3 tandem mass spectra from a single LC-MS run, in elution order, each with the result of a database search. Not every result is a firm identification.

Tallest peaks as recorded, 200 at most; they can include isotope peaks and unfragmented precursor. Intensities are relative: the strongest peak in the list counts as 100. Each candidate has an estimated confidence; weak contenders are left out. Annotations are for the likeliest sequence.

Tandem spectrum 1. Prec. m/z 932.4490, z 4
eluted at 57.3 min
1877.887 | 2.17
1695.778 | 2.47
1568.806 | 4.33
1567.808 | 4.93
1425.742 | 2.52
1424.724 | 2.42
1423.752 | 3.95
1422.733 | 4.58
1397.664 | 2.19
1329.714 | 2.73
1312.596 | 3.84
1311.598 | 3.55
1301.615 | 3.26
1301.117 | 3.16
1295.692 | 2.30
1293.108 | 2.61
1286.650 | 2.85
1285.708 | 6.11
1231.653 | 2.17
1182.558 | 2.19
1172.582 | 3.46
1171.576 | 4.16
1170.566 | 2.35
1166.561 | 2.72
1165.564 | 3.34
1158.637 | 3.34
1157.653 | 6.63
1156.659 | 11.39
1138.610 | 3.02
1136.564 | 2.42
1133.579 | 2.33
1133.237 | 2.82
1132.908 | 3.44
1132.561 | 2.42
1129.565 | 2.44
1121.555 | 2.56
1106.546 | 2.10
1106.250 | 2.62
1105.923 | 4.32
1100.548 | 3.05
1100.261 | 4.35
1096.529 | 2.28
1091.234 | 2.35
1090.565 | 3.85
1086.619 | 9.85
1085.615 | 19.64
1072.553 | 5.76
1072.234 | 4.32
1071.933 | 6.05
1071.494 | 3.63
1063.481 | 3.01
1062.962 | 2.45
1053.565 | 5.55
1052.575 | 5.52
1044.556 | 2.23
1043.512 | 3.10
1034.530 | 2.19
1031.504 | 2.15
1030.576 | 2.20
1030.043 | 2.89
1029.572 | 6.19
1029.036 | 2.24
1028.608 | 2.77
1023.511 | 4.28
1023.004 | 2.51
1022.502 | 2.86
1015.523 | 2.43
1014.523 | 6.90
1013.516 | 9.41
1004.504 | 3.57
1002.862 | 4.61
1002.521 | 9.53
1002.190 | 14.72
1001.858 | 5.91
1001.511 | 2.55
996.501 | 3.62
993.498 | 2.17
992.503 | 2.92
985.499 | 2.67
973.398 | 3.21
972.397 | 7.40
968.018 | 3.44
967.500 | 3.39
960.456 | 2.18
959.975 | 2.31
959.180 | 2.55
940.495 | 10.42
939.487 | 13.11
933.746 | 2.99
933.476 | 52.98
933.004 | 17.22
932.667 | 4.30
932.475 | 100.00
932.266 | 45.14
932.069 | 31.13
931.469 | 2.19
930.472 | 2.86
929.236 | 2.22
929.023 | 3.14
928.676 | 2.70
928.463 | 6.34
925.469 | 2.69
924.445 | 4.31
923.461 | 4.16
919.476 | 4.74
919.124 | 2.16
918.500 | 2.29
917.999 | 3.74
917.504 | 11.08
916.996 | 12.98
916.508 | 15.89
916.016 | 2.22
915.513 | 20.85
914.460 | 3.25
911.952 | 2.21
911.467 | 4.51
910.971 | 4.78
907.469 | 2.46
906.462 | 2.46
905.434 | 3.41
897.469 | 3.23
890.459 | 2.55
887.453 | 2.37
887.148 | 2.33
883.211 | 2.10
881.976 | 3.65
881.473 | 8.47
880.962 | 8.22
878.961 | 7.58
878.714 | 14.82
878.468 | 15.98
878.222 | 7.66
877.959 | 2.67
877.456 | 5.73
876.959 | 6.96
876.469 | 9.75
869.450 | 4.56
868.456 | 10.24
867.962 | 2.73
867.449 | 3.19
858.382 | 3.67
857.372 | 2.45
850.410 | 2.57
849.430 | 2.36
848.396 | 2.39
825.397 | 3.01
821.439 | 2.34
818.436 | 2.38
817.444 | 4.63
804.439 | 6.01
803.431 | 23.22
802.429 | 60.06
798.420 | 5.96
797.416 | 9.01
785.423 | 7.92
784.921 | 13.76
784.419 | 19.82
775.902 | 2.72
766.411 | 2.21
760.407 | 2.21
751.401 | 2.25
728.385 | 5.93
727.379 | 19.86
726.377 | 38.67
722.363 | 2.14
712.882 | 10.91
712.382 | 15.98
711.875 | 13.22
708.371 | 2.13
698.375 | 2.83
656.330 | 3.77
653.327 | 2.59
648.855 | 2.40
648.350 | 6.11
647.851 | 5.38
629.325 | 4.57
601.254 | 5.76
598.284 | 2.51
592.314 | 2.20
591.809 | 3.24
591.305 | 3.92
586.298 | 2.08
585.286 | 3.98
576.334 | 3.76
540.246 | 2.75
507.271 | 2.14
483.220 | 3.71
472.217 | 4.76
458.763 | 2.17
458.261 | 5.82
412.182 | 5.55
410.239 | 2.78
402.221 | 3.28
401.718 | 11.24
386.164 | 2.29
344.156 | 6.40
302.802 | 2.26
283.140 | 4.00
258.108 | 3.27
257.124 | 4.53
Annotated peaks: 258.108 is int EAG; 283.140 is int PGQ; 344.156 is b3; 386.164 is int QQE; 401.718 is y7++; 402.221 is y7++ isotope; 412.182 is int PGQE; 458.261 is y8++; 458.763 is y8++ isotope; 472.217 is b4; 483.220 is int PGQEA; 576.334 is y5; 585.286 is int PETEK; 601.254 is b5; 698.375 is y13-H2O++; 775.902 is y15-NH3++; 784.419 is y15++; 784.921 is y15++ isotope; 785.423 is y15++ 2nd isotope; 802.429 is y7; 803.431 is y7 isotope; 804.439 is y7 2nd isotope; 848.396 is b14++; 857.372 is b7; 867.449 is y17-H2O++; 867.962 is y17-NH3++; 876.469 is y17++; 910.971 is y18-H3PO4++; 911.467 is y18-H3PO4++ isotope; 915.513 is y8; 919.124 is y25+++; 959.975 is y18++; 967.500 is y19-H3PO4++; 972.397 is b8; 973.398 is b8 isotope; 1028.608 is y9; 1031.504 is b18-H3PO4++; 1071.494 is b18-H2O++; 1085.615 is y10; 1086.619 is y10 isotope; 1156.659 is y11; 1157.653 is y11 isotope; 1170.566 is b31+++; 1182.558 is b10; 1285.708 is y12; 1301.117 is b24-H3PO4++; 1301.615 is b24-H3PO4++ isotope; 1311.598 is b11; 1312.596 is b23-H2O++; 1567.808 is y15; 1568.806 is y15 isotope; 1695.778 is b14; 1877.887 is b16-H3PO4
Likeliest peptide: SQQQEQQDPLEKQQLS[Phospho]PSPGQEAGILPETEKAK
Posterior probability: 80%
Competing matches: SQQQEQQDPLEKQQLSPS[Phospho]PGQEAGILPETEKAK (15%)
Positional isomers that this scan does not fully resolve.

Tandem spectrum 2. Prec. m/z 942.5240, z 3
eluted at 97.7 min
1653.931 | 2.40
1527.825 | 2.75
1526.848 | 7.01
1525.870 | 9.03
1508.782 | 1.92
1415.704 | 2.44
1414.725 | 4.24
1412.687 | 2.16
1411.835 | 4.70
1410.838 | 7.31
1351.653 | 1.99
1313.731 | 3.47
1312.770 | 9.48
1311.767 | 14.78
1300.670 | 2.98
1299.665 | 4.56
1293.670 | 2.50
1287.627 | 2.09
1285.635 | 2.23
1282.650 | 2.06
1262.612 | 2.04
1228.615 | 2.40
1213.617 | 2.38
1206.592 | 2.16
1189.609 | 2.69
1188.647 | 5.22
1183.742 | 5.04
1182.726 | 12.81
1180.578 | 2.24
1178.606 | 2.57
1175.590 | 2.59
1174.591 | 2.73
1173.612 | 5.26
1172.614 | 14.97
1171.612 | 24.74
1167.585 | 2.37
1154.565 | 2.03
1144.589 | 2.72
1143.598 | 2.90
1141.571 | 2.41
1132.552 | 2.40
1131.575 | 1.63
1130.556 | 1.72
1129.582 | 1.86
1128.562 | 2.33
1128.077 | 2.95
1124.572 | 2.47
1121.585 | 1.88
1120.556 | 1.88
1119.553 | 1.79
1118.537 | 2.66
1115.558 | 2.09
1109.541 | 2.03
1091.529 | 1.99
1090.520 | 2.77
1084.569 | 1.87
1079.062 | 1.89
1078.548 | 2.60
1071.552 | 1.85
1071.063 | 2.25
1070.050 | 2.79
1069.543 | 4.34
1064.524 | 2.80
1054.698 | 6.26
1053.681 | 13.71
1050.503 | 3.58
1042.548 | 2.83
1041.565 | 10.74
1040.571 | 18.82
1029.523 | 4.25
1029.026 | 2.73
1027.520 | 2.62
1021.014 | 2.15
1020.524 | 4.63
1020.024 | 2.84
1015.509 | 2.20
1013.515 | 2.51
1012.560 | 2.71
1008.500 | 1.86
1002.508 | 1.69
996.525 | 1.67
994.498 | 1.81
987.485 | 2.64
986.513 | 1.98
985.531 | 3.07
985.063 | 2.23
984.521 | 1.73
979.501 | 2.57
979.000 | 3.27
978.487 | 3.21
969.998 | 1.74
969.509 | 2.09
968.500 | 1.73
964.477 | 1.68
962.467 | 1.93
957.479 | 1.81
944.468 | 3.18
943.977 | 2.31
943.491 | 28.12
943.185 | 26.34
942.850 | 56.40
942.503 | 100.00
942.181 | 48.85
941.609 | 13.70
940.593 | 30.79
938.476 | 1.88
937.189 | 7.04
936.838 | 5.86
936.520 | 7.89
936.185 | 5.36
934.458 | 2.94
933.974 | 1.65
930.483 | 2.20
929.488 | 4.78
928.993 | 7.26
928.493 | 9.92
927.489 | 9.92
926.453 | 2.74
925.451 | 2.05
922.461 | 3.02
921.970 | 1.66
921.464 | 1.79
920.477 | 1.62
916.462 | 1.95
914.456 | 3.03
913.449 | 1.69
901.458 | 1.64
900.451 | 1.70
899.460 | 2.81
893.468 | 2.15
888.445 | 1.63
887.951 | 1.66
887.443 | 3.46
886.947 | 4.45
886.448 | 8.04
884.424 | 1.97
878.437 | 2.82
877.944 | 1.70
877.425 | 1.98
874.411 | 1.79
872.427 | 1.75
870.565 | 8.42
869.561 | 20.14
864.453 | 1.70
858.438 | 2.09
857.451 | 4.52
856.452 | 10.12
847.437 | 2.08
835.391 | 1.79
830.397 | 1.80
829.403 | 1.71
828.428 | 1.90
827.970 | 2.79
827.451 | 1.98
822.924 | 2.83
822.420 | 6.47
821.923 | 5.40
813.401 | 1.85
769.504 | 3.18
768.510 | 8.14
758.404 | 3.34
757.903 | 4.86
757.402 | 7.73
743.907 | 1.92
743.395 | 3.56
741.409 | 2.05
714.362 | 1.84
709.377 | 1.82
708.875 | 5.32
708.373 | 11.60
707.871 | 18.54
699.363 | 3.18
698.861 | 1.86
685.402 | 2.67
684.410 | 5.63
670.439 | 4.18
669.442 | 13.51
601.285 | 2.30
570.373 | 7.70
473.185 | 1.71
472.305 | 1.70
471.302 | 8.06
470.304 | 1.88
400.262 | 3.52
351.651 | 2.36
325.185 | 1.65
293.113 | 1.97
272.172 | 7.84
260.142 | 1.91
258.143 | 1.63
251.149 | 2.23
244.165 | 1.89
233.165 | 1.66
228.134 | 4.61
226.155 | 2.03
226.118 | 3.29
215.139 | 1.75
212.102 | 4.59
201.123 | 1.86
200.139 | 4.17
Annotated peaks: 200.139 is int AK; 201.123 is b2; 226.155 is int KP; 260.142 is int MK; 272.172 is y2; 400.262 is y3; 470.304 is b4; 471.302 is y4; 472.305 is y4 isotope; 473.185 is int DVEE; 570.373 is y5; 669.442 is y6; 670.439 is y6 isotope; 684.410 is b6; 698.861 is b13-H2O++; 699.363 is b13-NH3++; 707.871 is b13++; 708.373 is b13++ isotope; 708.875 is b13++ 2nd isotope; 709.377 is b13++ 3rd isotope; 757.402 is b14++; 757.903 is b14++ isotope; 758.404 is b14++ 2nd isotope; 768.510 is y7; 813.401 is b15-NH3++; 821.923 is b15++; 822.420 is b15++ isotope; 822.924 is b15++ 2nd isotope; 856.452 is b8; 857.451 is b8 isotope; 869.561 is y8; 870.565 is y8 isotope; 877.944 is b16-NH3++; 886.448 is b16++; 886.947 is b16++ isotope; 887.443 is b16++ 2nd isotope; 887.951 is b16++ 3rd isotope; 927.489 is b9; 928.493 is b9 isotope; 933.974 is b17-H2O++; 934.458 is b17-NH3++; 936.185 is parent-H2O+++; 936.520 is parent-H2O+++ isotope; 940.593 is y9; 969.509 is b18-H2O++; 969.998 is b18-NH3++; 985.063 is y18++; 1020.024 is b19-H2O++; 1020.524 is b19-NH3++; 1029.026 is b19++; 1029.523 is b19++ isotope; 1040.571 is b10; 1053.681 is y10; 1069.543 is b20-H2O++; 1070.050 is b20-H2O++ isotope; 1078.548 is b20++; 1154.565 is b11-NH3; 1171.612 is b11; 1172.614 is b11 isotope; 1173.612 is b11 2nd isotope; 1182.726 is y11; 1311.767 is y12; 1312.770 is y12 isotope; 1410.838 is y13; 1411.835 is y13 isotope; 1414.725 is b13; 1525.870 is y14; 1653.931 is y15
Likeliest peptide: SILRVDGDALMKDVEEIATVVVAKPR at M+1
Posterior probability: 99%

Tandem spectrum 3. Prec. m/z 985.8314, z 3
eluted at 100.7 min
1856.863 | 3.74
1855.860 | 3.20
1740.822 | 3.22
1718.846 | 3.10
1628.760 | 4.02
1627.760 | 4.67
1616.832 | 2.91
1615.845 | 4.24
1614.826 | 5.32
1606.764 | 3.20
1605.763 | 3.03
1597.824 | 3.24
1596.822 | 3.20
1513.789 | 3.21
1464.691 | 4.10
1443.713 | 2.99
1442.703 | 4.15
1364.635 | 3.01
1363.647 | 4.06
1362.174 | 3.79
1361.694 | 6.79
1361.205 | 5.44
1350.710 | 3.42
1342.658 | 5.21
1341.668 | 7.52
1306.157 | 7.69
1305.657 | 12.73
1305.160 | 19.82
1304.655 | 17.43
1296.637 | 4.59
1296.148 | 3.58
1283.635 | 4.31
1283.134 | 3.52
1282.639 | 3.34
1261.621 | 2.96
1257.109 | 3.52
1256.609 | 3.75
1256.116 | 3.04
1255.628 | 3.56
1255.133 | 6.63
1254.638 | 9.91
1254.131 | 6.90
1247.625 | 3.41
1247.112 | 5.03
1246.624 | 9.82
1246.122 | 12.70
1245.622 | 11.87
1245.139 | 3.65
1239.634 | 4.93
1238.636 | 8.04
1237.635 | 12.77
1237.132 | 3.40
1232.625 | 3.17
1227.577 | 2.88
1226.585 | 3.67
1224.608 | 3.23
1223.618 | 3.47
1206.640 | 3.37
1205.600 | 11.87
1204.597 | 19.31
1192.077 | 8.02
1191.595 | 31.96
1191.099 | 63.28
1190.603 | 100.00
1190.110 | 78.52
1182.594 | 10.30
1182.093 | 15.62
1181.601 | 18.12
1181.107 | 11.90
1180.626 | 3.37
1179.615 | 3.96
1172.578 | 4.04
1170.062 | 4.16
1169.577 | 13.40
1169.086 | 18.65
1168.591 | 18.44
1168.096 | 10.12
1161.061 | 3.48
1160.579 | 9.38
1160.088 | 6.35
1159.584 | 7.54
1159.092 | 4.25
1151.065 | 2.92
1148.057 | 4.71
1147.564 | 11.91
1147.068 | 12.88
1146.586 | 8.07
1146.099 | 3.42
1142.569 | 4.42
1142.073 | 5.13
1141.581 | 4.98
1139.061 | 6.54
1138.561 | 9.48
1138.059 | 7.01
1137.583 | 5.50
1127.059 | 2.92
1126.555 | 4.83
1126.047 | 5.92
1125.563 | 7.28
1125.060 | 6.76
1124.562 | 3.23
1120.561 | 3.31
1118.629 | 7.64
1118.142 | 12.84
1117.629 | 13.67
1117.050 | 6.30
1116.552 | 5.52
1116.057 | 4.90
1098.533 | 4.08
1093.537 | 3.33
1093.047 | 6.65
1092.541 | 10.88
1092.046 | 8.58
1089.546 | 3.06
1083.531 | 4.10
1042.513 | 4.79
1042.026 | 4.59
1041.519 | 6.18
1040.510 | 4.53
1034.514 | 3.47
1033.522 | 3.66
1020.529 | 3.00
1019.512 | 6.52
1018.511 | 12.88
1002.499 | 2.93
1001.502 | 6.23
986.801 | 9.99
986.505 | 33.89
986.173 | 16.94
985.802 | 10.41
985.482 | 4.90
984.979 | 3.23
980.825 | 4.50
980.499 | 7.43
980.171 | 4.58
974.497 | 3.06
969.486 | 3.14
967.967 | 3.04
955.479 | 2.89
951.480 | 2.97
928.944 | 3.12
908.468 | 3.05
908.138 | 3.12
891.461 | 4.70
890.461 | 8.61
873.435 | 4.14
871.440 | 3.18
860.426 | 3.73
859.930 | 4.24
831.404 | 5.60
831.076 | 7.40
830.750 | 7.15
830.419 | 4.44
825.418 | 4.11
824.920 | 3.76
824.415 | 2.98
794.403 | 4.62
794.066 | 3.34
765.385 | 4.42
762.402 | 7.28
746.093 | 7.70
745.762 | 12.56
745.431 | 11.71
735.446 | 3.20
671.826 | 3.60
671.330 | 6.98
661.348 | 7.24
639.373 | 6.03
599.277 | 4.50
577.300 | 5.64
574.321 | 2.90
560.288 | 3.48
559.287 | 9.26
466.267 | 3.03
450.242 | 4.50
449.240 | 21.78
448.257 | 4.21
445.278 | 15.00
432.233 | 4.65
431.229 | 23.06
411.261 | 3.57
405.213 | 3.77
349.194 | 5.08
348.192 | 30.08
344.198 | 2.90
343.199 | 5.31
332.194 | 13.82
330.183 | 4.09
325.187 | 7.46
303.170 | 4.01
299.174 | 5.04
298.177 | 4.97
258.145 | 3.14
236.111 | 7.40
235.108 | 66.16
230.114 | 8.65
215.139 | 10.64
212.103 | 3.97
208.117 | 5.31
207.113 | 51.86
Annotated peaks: 207.113 is a2; 208.117 is a2 isotope; 212.103 is int TQ-H2O; 215.139 is int LT; 230.114 is int TQ; 235.108 is b2; 236.111 is b2 isotope; 258.145 is y2-NH3; 298.177 is int PVT; 299.174 is int LGQ; 325.187 is int QPV; 330.183 is b3-H2O; 332.194 is y3; 343.199 is int LTQ; 348.192 is b3; 349.194 is b3 isotope; 411.261 is int PVTL; 431.229 is b4-H2O; 432.233 is b4-H2O isotope; 445.278 is y4; 449.240 is b4; 450.242 is b4 isotope; 559.287 is b5-H2O; 560.288 is b5-H2O isotope; 574.321 is y5; 577.300 is b5; 661.348 is y6; 671.330 is y11++; 671.826 is y11++ isotope; 762.402 is y7; 859.930 is y14++; 860.426 is y14++ isotope; 873.435 is y8-NH3; 890.461 is y8; 891.461 is y8 isotope; 969.486 is b16++; 980.171 is parent-NH3+++; 980.499 is parent-NH3+++ isotope; 980.825 is parent-NH3+++ 2nd isotope; 1001.502 is y9-NH3; 1002.499 is y9-NH3 isotope; 1018.511 is y9; 1019.512 is y9 isotope; 1033.522 is b17++; 1041.519 is y17++; 1042.026 is y17++ isotope; 1083.531 is y18-NH3++; 1092.046 is y18++; 1092.541 is y18++ isotope; 1093.047 is y18++ 2nd isotope; 1141.581 is y19++; 1142.073 is y19++ isotope; 1142.569 is y19++ 2nd isotope; 1181.107 is y20-H2O++; 1181.601 is y20-H2O++ isotope; 1182.093 is y20-H2O++ 2nd isotope; 1182.594 is y20-H2O++ 3rd isotope; 1190.110 is y20++; 1190.603 is y20++ isotope; 1191.099 is y20++ 2nd isotope; 1191.595 is y20++ 3rd isotope; 1204.597 is y10; 1205.600 is y10 isotope; 1237.635 is b11; 1238.636 is b11 isotope; 1239.634 is b11 2nd isotope; 1245.139 is y21-H2O++; 1245.622 is y21-NH3++; 1246.122 is y21-NH3++ isotope; 1246.624 is y21-NH3++ 2nd isotope; 1254.131 is y21++; 1254.638 is y21++ isotope; 1255.133 is y21++ 2nd isotope; 1255.628 is y21++ 3rd isotope; 1296.148 is y22-NH3++; 1304.655 is y22++; 1305.160 is y22++ isotope; 1305.657 is y22++ 2nd isotope; 1306.157 is y22++ 3rd isotope; 1341.668 is y11; 1350.710 is b12; 1361.205 is y23++; 1442.703 is y12; 1443.713 is y12 isotope; 1513.789 is b13; 1596.822 is b14-H2O; 1597.824 is b14-H2O isotope; 1605.763 is y13; 1606.764 is y13 isotope; 1614.826 is b14; 1718.846 is y14; 1855.860 is y15; 1856.863 is y15 isotope
Likeliest peptide: SFLTQPVTLLDIYTHWQQTSELGQK, carrying a sodium ion in place of a proton (+21.982 Da) at an undetermined site
Posterior probability: 90%

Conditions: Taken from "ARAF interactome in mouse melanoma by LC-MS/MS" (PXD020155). The analysed material came from Mus musculus. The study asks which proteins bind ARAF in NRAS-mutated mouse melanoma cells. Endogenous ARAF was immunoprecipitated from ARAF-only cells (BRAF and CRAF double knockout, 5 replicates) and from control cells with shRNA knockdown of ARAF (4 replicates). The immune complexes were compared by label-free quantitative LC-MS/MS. Conditions of this sample: strain: NRAS-mutated mouse melanoma cells; material: cultured melanoma cells; medium: HAM F-12 with 10% fetal bovine serum; extract: anti-ARAF immunoprecipitation, on-bead tryptic digest. Proteins were subjected to digestion with trypsin. Which instrument and fragmentation? Q Exactive HF-X and HCD.